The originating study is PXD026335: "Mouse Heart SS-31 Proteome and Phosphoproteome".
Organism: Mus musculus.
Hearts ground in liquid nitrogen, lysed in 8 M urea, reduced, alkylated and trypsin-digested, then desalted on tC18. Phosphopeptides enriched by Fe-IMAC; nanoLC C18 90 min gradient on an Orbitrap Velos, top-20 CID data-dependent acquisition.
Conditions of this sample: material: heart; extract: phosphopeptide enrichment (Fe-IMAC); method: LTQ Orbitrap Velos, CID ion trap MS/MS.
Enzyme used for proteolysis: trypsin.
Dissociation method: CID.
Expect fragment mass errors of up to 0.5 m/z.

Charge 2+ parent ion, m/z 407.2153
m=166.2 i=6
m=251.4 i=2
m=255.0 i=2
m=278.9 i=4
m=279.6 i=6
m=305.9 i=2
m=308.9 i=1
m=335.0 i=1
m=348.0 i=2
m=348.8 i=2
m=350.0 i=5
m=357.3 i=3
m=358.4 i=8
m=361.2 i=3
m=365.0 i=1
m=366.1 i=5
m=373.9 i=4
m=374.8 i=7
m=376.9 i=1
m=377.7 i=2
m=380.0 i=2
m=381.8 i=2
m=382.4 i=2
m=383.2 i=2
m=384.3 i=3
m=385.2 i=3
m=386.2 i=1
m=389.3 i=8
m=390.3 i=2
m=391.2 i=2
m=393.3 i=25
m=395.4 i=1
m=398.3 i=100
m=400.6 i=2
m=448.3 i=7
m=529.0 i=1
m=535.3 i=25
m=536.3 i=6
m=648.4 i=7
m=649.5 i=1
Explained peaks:
ion	m/z
precursor-H2O++	398.3
y5+	535.3
y4+	448.3
y6+	648.4
y5+ isotope	536.3
b1+	166.2
b3+	366.1
y3+	361.2
y6+ isotope	649.5
Leading candidate: [Formyl]-HLSSVSR, probability 90%
Modified residues: formylation on the N-terminus; Formula: C33H56N12O12; Monoisotopic mass: 812.4141 Da; Share of listed intensity explained: 59%; Bond coverage: 4 of 6; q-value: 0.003; Source protein: Cytochrome b-c1 complex subunit 1, mitochondrial (Uqcrc1, Q9CZ13); Residues: 249-255; Neutral mass: 812.416 Da; Residues the ladder does not order: V5-R7